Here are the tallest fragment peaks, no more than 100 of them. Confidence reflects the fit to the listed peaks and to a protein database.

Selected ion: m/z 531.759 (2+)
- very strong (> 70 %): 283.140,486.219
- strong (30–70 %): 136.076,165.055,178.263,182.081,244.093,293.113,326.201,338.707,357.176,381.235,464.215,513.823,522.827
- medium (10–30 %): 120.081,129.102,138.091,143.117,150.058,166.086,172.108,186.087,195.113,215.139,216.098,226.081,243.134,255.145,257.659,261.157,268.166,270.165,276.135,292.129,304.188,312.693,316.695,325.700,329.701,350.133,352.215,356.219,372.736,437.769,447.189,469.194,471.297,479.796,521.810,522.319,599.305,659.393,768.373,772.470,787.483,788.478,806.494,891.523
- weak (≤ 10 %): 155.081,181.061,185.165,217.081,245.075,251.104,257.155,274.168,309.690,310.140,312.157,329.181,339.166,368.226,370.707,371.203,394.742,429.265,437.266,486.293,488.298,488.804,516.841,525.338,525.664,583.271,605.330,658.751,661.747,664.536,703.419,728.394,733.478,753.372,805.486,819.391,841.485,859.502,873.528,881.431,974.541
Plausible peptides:
1) NELEIPGQY [very high]
Backbone bonds with an ion: 6 of 8
Protein's organism: Homo sapiens
Fragment assignments:
486.219	b4
283.140	PGQ internal
136.076	Imm-Y
244.093	b2
464.215	y4
357.176	b3
182.081	y1
293.113	y2-NH3
447.189	y4-NH3
599.305	b5
216.098	a2
292.129	y2-H2O
268.166	IPG internal
226.081	b2-H2O
350.133	y3-NH3
356.219	LEI internal
469.194	b4-NH3
329.181	a3
339.166	b3-H2O
310.140	y2
753.372	b7
881.431	b8

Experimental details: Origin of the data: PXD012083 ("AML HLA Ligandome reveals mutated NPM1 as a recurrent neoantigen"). This sample is of Homo sapiens origin. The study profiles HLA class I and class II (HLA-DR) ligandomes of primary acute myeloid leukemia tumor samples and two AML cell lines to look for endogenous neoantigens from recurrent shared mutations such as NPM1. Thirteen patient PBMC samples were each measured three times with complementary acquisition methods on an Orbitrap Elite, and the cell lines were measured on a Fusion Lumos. Recorded for this sample: clinical group: acute myeloid leukemia; extract: HLA-bound peptides (immunoprecipitation). The peptides were analyzed without enzymatic digestion. Acquired with HCD fragmentation.